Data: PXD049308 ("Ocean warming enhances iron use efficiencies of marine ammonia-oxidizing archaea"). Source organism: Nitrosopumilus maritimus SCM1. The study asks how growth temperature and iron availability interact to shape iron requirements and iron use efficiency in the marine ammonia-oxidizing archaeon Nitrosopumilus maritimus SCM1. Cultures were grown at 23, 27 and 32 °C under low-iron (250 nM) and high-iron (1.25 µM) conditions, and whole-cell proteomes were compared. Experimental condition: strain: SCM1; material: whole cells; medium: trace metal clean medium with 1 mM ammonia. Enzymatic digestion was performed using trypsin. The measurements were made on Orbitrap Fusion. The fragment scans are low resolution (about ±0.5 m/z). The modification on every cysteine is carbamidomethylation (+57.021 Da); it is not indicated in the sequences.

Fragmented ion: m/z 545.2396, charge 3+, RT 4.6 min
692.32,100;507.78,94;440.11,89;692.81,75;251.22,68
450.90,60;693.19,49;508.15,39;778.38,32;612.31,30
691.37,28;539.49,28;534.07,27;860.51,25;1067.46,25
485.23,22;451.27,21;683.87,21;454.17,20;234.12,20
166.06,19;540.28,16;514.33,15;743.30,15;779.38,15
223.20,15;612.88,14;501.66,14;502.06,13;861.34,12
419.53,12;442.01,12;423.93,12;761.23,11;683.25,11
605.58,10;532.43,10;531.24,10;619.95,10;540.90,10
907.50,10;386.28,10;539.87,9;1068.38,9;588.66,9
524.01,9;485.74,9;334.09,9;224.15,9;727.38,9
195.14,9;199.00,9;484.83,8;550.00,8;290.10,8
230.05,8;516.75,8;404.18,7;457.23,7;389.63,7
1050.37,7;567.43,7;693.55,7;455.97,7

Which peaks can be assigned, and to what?
531.24,y4
691.37,y5 +C
778.38,y6 +S
907.50,y7 +E
454.17,y7^2+
1067.46,y8 +C
612.31,y10^2+ +GV
692.32,y11^2+ +C
507.78,y12^3+ +H
251.22,b2 +LH
567.43,b5 +CGV
727.38,b6 +C
514.33,y4-NH3
1050.37,y8-NH3
223.20,a2
539.49,p-H2O^3+
779.38,y6 M+1
1068.38,y8 M+1

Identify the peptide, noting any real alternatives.
LHCGVCESCNNRK (prob. 99%)

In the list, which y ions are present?
y4, y5, y6, y7, y8, y10, y11 and y12.

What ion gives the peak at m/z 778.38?
That's y6 at m/z 778.38, in other words the last 6 residues (SCNNRK), charge 1+.

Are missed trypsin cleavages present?
Cleavage was missed after R12, for a total of 1.